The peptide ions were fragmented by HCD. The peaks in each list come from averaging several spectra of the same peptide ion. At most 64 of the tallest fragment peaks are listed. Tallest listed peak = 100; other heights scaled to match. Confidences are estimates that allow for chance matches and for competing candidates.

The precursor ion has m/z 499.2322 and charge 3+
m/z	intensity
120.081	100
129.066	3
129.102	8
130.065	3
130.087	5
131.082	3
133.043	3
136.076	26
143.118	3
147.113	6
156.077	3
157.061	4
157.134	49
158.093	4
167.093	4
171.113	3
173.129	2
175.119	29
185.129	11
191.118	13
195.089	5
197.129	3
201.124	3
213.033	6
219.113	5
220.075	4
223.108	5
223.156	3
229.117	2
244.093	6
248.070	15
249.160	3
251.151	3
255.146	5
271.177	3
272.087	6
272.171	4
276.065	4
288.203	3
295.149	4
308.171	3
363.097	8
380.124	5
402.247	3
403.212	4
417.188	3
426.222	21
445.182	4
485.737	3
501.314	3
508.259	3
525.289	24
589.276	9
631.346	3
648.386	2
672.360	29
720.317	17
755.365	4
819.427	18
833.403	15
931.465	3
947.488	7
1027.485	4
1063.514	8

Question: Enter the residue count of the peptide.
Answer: 13 residues in total.

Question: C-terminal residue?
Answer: Arginine, written R.

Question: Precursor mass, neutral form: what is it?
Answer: 1494.675 Da, where the mass equals 3 times (m/z − 1.00728).

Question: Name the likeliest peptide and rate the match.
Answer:
  FASYGHLMGEMPR: 99%

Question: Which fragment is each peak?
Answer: 120.08 -> Imm-F; 136.08 -> Imm-Y; 158.09 -> y1-NH3; 167.09 -> GH-CO internal; 175.12 -> y1; 191.12 -> a2; 195.09 -> GH internal; 219.11 -> b2; 223.16 -> HL-CO internal; 251.15 -> HL internal; 255.15 -> y2-NH3; 272.17 -> y2; 308.17 -> GHL internal; 403.21 -> y3; 445.18 -> SYGH internal; 485.74 -> y8^2; 589.28 -> y5; 720.32 -> y6; 833.40 -> y7; 1027.49 -> y9

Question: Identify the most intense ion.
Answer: It is Imm-F at m/z 120.081: the immonium ion of phenylalanine.

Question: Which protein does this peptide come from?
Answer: Selenide, water dikinase (selD, P16456), residues 278 to 290.